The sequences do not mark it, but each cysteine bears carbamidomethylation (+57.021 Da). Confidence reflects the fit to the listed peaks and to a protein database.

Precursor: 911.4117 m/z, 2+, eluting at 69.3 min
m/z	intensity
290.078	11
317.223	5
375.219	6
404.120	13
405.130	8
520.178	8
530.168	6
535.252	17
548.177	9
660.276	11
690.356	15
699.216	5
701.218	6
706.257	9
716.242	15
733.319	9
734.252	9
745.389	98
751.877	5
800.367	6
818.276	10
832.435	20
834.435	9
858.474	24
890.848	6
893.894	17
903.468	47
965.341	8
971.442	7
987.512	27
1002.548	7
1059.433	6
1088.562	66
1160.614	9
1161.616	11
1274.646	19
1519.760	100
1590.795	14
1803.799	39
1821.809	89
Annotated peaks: 290.078 -> b2, 375.219 -> y3, 404.120 -> b3, 520.178 -> a5, 530.168 -> b5-H2O, 535.252 -> y4, 548.177 -> b5, 706.257 -> a6, 716.242 -> b6-H2O, 734.252 -> b6, 745.389 -> y6, 818.276 -> b7-NH3, 858.474 -> y7, 987.512 -> y8, 1088.562 -> y9, 1274.646 -> y10, 1821.809 -> precursor
Candidates:
* CENGSWTELPLCVEK [99%]
Theoretical neutral mass: 1820.8073 Da
Precursor error: +0.8 ppm
Intensity explained: 54%
Cleavages seen: 9 of 14
Neutral mass: 1820.809 Da
Residues the ladder does not order: C1-E2, G4-S5, P10-L11, V13-K15

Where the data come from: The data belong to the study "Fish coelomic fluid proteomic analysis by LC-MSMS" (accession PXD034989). Proteolysis: trypsin. The data come from timsTOF Pro.